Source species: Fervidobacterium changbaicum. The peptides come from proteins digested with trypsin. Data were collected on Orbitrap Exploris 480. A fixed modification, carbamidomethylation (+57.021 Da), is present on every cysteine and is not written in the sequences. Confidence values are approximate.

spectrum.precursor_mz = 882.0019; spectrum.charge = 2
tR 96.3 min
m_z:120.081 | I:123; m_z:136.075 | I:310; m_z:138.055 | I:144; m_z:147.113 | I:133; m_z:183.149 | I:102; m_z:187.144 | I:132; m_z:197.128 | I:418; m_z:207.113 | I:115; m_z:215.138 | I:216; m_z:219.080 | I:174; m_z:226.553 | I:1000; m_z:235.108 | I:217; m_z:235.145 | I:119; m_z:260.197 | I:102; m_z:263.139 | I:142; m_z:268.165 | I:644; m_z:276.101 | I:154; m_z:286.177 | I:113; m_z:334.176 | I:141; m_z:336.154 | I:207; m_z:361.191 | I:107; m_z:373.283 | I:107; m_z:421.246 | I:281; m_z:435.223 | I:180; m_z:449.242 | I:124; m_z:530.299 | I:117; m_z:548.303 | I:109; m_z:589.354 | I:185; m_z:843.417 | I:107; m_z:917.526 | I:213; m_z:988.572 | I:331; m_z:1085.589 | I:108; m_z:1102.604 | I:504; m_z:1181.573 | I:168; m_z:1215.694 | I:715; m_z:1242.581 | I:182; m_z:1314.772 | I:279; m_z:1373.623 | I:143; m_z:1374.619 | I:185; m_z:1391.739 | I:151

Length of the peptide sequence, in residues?
Residues: 16.

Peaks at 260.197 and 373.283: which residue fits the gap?
Here the gap is 113.086, a match for leucine or isoleucine (L/I) with its residue mass of 113.084.

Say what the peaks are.
1215.694 y11+ | 268.165 b3-H2O+ | 1102.604 y10+ | 197.128 b2-H2O+ | 988.572 y9+ | 136.075 Y immonium | 421.246 a4+ | 1314.772 y12+ | 235.108 internal AY | 215.138 b2+ | 917.526 y8+ | 336.154 internal TAY | 589.354 y5+ | 435.223 internal TAYV | 263.139 internal YV | 334.176 internal AYV | 147.113 y1+ | 187.144 a2+ | 449.242 b4+ | 235.145 internal YV-CO | 530.299 b5-H2O+ | 207.113 internal AY-CO | 286.177 b3+ | 548.303 b5+ | 1085.589 y10-NH3+ | 373.283 y3+ | 260.197 y2+

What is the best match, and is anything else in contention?
LTAYVLNANTLTDIIK
Certainty: 99%